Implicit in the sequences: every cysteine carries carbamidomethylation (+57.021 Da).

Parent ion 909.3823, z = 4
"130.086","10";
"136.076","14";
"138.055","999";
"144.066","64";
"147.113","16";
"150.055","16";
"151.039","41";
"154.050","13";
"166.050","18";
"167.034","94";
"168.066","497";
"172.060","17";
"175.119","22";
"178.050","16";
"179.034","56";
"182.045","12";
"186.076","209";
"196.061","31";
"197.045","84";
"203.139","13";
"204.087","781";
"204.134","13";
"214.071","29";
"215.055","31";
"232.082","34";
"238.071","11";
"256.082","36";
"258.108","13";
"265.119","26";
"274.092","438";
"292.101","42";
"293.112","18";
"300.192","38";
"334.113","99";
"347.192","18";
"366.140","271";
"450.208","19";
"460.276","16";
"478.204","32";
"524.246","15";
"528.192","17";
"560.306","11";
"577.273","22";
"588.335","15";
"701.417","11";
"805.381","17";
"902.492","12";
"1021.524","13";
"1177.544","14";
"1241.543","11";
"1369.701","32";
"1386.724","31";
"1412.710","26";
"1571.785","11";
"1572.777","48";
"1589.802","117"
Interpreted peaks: y_1 (147.11), y_3 (347.19), y_4 (460.28), y_5 (588.34), y_6 (701.42), y_8 (902.49), b_2 (258.11), y_1-NH3 (130.09), HexNAc fragment oxonium (138.06), HexNAc fragment oxonium (144.07), HexNAc-2H2O oxonium (168.07), HexNAc-H2O oxonium (186.08), HexNAc oxonium (204.09), NeuAc-H2O oxonium (274.09), NeuAc oxonium (292.10), HexHexNAc oxonium (366.14), Hex2HexNAc oxonium (528.19), Y0 (1386.72), Y1 (1589.80)
Call: QELN[Glycan:HexNAc5Hex4NeuAc2]NSLQLAEK selected as M+2
Estimated confidence: fairly confident, 90%
Other candidates: none found
Modifications: an N-glycan of composition HexNAc5Hex4NeuAc2 on N4; Chemical formula: C144H238N24O83; Calculated monoisotopic mass: 3631.5141 Da; Intensity explained: 77%; Bond coverage: 7 of 11; From protein: Clusterin (CLU, Q29482); Protein positions: 325-336; Protein's organism: Equus caballus; Precursor neutral mass: 3633.500 Da (M+2 peak); Residues whose order the peaks leave open: Q1-E2, L3-N4, N5-S6, A10-E11

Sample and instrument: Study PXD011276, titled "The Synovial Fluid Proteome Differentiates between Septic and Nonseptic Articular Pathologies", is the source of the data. This sample is of Equus caballus origin. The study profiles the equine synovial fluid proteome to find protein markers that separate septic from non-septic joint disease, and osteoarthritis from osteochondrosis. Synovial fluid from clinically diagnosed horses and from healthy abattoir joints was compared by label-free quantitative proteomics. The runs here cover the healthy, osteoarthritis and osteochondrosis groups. Experimental condition: material: synovial fluid; health: osteochondrosis; extract: ProteoMiner low-abundance protein enrichment, on-bead tryptic digest. Digestion protease: trypsin. The peptides were measured on Q Exactive.